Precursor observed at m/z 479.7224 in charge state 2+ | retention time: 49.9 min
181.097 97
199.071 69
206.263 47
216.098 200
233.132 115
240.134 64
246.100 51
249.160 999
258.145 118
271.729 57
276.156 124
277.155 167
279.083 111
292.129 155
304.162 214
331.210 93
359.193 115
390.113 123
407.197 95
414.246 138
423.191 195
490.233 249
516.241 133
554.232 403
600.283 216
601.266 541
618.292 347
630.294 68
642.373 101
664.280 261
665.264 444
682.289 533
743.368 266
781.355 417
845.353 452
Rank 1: LYQMM(ox)EK
Chance of being right: 80%
Next best: LYQM(ox)MEK (confidence 15%)
The peaks do not settle the modification site.
Source protein: Adenosylhomocysteinase (ahcY, Q8KEG8)
Residues: 204-210
Measured neutral mass: 957.430 Da
Assignments for the leading candidate:
| m/z | ion |
|---|---|
| 249.160 | a2 |
| 258.145 | y2-H2O |
| 276.156 | y2 |
| 277.155 | b2 |
| 279.083 | int(MM(ox)) |
| 292.129 | int(YQ) |
| 359.193 | y3-CH4SO |
| 423.191 | y3 |
| 490.233 | y4-CH4SO |
| 554.232 | y4 |
| 618.292 | y5-CH4SO |
| 664.280 | y5-H2O |
| 665.264 | y5-NH3 |
| 682.289 | y5 |
| 781.355 | y6-CH4SO |
| 845.353 | y6 |

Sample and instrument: The sample was prepared from Chlorobaculum tepidum TLS. The sample: material: whole cell lysate; time: 20 hours post incubation. Proteins were digested with trypsin. The fragments were produced by HCD.